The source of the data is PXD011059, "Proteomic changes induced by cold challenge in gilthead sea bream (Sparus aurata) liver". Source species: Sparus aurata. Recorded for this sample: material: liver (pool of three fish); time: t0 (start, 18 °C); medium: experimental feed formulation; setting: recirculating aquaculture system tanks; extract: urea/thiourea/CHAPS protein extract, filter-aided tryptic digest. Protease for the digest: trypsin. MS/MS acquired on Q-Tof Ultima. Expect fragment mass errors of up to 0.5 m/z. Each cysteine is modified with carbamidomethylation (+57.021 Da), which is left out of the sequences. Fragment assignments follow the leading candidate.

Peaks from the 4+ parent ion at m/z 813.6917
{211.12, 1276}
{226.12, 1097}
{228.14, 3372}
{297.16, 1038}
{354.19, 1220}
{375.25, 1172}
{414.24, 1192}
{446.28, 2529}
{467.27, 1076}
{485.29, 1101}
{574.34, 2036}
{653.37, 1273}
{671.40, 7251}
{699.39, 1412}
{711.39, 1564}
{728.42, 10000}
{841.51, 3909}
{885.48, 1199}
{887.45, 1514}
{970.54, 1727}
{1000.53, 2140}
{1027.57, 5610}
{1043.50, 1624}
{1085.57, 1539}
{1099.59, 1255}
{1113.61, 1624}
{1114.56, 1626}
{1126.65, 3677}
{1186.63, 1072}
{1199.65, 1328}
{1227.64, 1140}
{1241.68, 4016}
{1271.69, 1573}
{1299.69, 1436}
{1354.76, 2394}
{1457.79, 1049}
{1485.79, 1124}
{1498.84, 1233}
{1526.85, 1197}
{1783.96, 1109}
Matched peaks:
- y3 +LSR, 375.25
- y4 +A, 446.28
- y5 +Q, 574.34
- y6 +P, 671.40
- y7 +G, 728.42
- y8 +I, 841.51
- y9 +E, 970.54
- y10 +G, 1027.57
- y11 +V, 1126.65
- y12 +D, 1241.68
- y13 +I, 1354.76
- b2 +VQ, 228.14
- b3 +W, 414.24
- b9, 1043.50
- b10 +A, 1114.56
- b11 +I, 1227.64
- b14 +VSL, 1526.85
- b16(2+) +WG, 885.48
- y6-H2O, 653.37
- y7-NH3, 711.39
- b2-NH3, 211.12
- a11, 1199.65
- a14, 1498.84
Plausible peptides: {"VQWSDAERAAIVSLWGKIDVGEIGPQALSR": "high"}
Chemical formula: C145H231N41O44
Theoretical neutral mass: 3250.7099 Da
Mass error: +8.6 ppm
Source protein: Beta-globin (Q9I977)
Position in protein: 2-31
Species: Sparus aurata
Measured neutral mass: 3250.738 Da